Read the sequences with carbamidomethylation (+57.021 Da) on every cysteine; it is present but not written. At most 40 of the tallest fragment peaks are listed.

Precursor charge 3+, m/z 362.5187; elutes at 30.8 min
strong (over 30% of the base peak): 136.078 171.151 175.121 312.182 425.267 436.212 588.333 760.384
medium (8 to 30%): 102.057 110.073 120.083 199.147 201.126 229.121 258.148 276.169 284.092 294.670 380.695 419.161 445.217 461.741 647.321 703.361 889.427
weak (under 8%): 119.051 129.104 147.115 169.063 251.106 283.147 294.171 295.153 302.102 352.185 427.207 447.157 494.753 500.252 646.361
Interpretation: YFEVRDEK [probable, 90%]
Modifications: none; Chemical formula: C49H72N12O16; Theoretical neutral mass: 1084.5189 Da; Intensity explained: 19%; Taxon: Carnobacterium maltaromaticum; Observed mass: 1084.534 Da; Order taken from the database: F2-E3, V4-E7
Assigned peaks: 147.115 y1, 646.361 y5, 461.741 y7^2+, 258.148 y2-H2O, 283.147 a2, 120.083 immonium F, 136.078 immonium Y

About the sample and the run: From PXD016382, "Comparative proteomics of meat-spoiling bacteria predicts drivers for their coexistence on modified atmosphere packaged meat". Recorded for this sample: material: bacterial cells; medium: meat simulation medium; time: exponential growth phase. Protease used: trypsin. Which instrument and fragmentation? Q Exactive HF-X and HCD.